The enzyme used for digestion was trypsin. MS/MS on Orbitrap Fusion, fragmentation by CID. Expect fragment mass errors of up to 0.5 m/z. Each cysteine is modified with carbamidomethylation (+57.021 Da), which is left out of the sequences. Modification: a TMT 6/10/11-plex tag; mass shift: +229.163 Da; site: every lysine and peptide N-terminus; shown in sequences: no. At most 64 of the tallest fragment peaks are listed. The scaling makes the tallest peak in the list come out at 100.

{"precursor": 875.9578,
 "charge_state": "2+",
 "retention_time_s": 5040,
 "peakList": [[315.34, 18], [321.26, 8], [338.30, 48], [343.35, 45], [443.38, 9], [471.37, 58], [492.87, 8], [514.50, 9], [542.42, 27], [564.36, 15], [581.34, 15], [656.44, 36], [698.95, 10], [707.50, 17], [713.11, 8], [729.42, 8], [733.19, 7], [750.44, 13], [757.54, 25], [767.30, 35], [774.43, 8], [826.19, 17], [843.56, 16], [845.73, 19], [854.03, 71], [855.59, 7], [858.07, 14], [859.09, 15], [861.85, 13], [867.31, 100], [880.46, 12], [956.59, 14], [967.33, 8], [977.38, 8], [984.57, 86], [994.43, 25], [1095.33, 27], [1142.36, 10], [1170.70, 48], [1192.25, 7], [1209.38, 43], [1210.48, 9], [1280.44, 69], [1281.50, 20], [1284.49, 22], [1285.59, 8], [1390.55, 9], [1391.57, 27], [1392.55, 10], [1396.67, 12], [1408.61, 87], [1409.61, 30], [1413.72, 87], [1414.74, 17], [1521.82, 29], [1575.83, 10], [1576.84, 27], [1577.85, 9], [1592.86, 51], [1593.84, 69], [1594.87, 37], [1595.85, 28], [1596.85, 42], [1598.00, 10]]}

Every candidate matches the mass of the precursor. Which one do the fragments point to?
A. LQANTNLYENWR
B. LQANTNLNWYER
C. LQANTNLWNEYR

Option C: LQANTNLWNEYR. b and y ions matched: 15 for A, 15 for B and 19 for C.

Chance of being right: 0.99
Ion assignments:
* 315.34 = a1
* 321.26 = y2-NH3
* 338.30 = y2
* 343.35 = b1
* 443.38 = a2
* 471.37 = b2
* 514.50 = a3
* 542.42 = b3
* 564.36 = y4-NH3
* 581.34 = y4
* 656.44 = b4
* 729.42 = a5
* 750.44 = y5-NH3
* 757.54 = b5
* 767.30 = y5
* 843.56 = a6
* 867.31 = precursor-H2O++
* 880.46 = y6
* 956.59 = a7
* 977.38 = y7-NH3
* 984.57 = b7
* 994.43 = y7
* 1095.33 = y8
* 1170.70 = b8
* 1209.38 = y9
* 1210.48 = y9 iso1
* 1280.44 = y10
* 1281.50 = y10 iso1
* 1284.49 = b9
* 1285.59 = b9 iso1
* 1396.67 = b10-NH3
* 1408.61 = y11
* 1409.61 = y11 iso1
* 1413.72 = b10
* 1414.74 = b10 iso1
* 1576.84 = b11
* 1577.85 = b11 iso1